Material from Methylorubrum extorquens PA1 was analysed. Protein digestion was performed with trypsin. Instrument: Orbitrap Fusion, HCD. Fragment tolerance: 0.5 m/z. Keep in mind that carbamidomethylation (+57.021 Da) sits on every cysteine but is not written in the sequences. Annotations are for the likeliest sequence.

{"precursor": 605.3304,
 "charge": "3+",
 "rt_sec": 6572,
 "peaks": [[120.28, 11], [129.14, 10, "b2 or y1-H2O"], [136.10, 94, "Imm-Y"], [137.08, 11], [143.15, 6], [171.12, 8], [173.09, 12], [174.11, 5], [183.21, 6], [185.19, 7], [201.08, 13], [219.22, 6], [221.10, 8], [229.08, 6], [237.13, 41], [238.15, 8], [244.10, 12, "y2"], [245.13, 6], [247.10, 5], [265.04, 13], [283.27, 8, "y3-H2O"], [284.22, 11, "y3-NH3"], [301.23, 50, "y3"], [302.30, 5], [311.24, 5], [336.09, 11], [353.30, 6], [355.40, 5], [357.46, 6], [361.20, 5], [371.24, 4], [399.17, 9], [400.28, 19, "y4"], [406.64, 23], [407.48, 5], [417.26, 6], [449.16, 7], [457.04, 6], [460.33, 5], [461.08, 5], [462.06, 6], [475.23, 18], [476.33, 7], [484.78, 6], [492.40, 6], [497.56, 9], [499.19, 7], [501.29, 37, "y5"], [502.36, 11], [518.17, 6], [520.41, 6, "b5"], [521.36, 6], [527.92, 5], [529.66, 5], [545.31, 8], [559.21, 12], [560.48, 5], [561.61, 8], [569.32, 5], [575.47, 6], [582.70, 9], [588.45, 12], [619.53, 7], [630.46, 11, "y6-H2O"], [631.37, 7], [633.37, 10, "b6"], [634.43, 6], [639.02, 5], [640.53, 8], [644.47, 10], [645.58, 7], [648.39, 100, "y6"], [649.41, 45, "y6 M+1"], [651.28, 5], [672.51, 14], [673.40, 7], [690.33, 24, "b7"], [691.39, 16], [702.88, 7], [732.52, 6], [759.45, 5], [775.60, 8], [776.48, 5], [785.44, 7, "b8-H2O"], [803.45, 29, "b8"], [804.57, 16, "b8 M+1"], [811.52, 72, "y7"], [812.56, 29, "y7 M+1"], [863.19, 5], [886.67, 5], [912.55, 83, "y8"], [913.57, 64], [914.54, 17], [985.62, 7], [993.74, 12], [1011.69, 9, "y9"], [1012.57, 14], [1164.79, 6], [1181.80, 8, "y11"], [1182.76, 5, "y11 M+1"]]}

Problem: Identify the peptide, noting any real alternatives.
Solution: AGYDLLGLVTYFTVGPK
How sure: 99%

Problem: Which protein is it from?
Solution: Ribosome-binding ATPase YchF (ychF, A0AAX3W8B4), residues 274 to 290 (not unique: other genes encoding it, 1).